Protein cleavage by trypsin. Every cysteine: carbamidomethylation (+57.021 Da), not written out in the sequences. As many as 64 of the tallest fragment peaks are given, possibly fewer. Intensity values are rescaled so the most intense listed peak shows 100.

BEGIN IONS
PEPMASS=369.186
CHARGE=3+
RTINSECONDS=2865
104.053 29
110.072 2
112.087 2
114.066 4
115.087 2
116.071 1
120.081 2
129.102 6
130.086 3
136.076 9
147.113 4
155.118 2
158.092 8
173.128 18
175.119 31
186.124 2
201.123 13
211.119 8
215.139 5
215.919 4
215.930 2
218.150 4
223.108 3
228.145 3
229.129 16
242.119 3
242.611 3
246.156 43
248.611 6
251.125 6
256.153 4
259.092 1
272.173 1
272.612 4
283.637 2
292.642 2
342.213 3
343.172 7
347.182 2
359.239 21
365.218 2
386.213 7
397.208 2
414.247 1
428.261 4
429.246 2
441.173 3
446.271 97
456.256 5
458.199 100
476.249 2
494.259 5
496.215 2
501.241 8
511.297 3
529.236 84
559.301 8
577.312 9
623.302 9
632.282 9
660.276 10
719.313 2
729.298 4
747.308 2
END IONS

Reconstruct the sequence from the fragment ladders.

The precursor's neutral mass is 1104.536 Da, given m/z 369.186 and charge 3+.

y series, C-terminal residue first, counted from water plus a proton (19.018):
y1 175.119: +156.101 = R
y2 246.156: +71.037 = A
y3 359.239: +113.083 = L/I
y4 446.271: +87.032 = S
y5 577.312: +131.041 = M
Difference between MH+ and the last y ion: 528.23 = an unassigned stretch

Beginning at a proton (1.007), read the b ions from the N-terminus:
b2 228.145: +227.138 = a gap, perhaps A + R, or L/I + N, or Q + V
b3 343.172: +115.027 = D
b4 458.199: +115.027 = D
b5 529.236: +71.037 = A
b6 660.276: +131.040 = M
b7 747.308: +87.032 = S
From the end of the b ladder to the whole peptide (MH+, less water): 340.22 = an unassigned stretch

These singly charged ions give only part of the sequence: <gap 227.138>DDAMSLAR. Any L could be I.

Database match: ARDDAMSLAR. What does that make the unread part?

227.138 Da is AR, whose residues add up to 227.138.
The peptide's calculated mass is 1104.535 Da.

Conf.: near certain, 99%
Annotation:
y1	175.119
y2	246.156
y3	359.239
y4	446.271
y5	577.312
b2	228.145
b3	343.172
b4	458.199
b5	529.236
b6	660.276
b7	747.308
y1-NH3	158.092
y2-NH3	229.129
y3-NH3	342.213
y4-H2O	428.261
y4-NH3	429.246
y5-H2O	559.301
b2-NH3	211.119
b4-NH3	441.173
b7-H2O	729.298
a5	501.241
a6	632.282
a7	719.313
internal-SL-CO	173.128
internal-SL	201.123
Imm-M	104.053
Imm-R-NH3	112.087